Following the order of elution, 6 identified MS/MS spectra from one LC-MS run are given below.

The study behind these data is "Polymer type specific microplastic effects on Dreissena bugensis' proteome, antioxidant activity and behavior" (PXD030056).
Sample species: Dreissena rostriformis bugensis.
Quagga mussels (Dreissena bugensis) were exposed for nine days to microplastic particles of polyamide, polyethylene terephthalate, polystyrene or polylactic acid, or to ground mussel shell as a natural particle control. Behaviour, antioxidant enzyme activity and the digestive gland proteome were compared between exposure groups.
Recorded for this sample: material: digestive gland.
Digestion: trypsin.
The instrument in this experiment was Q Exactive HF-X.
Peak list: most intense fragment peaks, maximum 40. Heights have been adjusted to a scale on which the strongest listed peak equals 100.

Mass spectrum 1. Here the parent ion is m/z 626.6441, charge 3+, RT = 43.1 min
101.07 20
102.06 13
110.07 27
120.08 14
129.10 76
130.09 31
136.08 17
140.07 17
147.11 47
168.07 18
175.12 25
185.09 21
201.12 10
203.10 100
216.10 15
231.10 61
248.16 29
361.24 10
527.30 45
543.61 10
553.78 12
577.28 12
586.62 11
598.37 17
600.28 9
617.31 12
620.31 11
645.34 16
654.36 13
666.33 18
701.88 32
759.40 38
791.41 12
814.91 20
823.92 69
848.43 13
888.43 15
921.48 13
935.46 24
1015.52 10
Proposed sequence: TEEDIQKEREEELTK picked at isotope +1
Confidence: 0.99
Alternatives: none in contention
Share of listed intensity explained: 60%
Assigned peaks: a2 at 203.10; y1-H2O at 129.10; y13 2+ at 823.92; b2 at 231.10; y1 at 147.11; y12 2+ at 759.40; y11 2+ at 701.88; y1-NH3 at 130.09; y2 at 248.16; y13-H2O 2+ at 814.91; immonium Q at 101.07; y10 2+ at 645.34; y14 2+ at 888.43; immonium E at 102.06; parent-H2O 3+ at 620.31; y3 at 361.24

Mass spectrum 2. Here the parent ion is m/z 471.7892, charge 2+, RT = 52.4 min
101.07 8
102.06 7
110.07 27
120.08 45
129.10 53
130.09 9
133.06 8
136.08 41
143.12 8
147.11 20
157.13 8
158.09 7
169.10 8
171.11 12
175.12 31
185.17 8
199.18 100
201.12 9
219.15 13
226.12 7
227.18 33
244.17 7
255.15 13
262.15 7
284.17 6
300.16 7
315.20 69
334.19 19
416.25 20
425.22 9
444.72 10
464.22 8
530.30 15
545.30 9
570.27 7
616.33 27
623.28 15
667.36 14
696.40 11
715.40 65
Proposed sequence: LIVAETPAK picked at isotope +1
Confidence: 0.99
Alternatives: none in contention
Share of listed intensity explained: 57%
Assigned peaks: a2 at 199.18; y3 at 315.20; y7 at 715.40; y1-H2O at 129.10; b2 at 227.18; y6 at 616.33; y1 at 147.11; y4 at 416.25; VA internal at 171.11; y5 at 545.30; y1-NH3 at 130.09; y2-NH3 at 201.12; PA internal at 169.10; VA-CO internal at 143.12; immonium E at 102.06; y6-NH3 2+ at 300.16

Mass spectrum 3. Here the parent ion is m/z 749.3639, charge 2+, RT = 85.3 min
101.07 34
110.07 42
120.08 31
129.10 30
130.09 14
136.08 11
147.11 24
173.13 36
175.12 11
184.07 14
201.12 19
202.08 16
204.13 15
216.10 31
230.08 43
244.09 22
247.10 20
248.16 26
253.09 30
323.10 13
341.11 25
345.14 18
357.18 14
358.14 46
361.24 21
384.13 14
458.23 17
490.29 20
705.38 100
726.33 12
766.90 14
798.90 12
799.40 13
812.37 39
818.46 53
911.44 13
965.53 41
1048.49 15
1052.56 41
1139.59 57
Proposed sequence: NDQSSFISQELTK picked at isotope +1
Confidence: 0.99
Alternatives: none in contention
Share of listed intensity explained: 72%
Assigned peaks: y6 at 705.38; y10 at 1139.59; y7 at 818.46; b3 at 358.14; b2 at 230.08; y9 at 1052.56; y8 at 965.53; IS-CO internal at 173.13; immonium Q at 101.07; QS internal at 216.10; immonium F at 120.08; y1-H2O at 129.10; y2 at 248.16; b3-NH3 at 341.11; y1 at 147.11; DQ internal at 244.09; y3 at 361.24; y4 at 490.29; IS internal at 201.12; SQE internal at 345.14; ISQE internal at 458.23; a2 at 202.08; y1-NH3 at 130.09

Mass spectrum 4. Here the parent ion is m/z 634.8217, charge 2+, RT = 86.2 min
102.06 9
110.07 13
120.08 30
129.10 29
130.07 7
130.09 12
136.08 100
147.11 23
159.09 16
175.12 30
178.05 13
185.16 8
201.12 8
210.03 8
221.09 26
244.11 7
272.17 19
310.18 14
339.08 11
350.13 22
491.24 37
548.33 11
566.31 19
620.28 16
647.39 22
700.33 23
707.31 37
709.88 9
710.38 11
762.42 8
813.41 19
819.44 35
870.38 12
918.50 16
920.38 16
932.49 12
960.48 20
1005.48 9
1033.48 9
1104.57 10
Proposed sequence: YGEVGDVYIPR picked at isotope +1
Confidence: 0.99
Alternatives: none in contention
Share of listed intensity explained: 39%
Assigned peaks: immonium Y at 136.08; y7 at 819.44; y1 at 175.12; b2 at 221.09; b3 at 350.13; y5 at 647.39; y2 at 272.17; y8 at 918.50; y10 at 1104.57; immonium E at 102.06; y6 at 762.42

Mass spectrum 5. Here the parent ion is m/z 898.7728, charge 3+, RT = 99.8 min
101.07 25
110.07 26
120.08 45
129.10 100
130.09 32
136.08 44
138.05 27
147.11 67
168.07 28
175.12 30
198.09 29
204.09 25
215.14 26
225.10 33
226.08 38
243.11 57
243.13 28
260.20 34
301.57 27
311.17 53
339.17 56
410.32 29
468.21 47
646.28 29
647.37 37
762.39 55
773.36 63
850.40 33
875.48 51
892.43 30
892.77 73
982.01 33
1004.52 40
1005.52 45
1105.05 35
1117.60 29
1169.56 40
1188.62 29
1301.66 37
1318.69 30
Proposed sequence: QNLEMDWSDKKEALEIDTASGALK picked at isotope +2
Confidence: 0.85
Alternatives: none in contention
Share of listed intensity explained: 53%
Assigned peaks: y1-H2O at 129.10; parent-NH3 3+ 13C at 892.77; y1 at 147.11; b2 at 243.11; b3-NH3 at 339.17; y8 at 762.39; y9 at 875.48; b4-NH3 at 468.21; y10 13C at 1005.52; y10 at 1004.52; b2-NH3 at 226.08; y7 at 647.37; y2 at 260.20; b2-H2O at 225.10; y1-NH3 at 130.09; parent-NH3 3+ at 892.43; y11 at 1117.60; a1 at 101.07

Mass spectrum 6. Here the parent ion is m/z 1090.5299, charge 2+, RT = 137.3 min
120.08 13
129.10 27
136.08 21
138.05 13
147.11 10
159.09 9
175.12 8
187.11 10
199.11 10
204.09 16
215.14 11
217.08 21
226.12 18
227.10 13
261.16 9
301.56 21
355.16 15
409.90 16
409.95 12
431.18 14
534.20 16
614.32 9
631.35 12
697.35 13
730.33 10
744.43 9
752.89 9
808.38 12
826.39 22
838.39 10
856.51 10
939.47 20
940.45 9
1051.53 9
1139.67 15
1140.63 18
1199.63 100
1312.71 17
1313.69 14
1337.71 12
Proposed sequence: TDVDYSWLPQETLQEINK picked at isotope +1
Confidence: 0.90
Alternatives: none in contention
Share of listed intensity explained: 45%
Assigned peaks: y10 at 1199.63; y1-H2O at 129.10; immonium Y at 136.08; b2 at 217.08; y11 at 1312.71; PQE internal at 355.16; b4 at 431.18; PQETLQ internal at 697.35; y5 at 631.35; y1 at 147.11; immonium W at 159.09; y2 at 261.16; y6 at 744.43; y5-NH3 at 614.32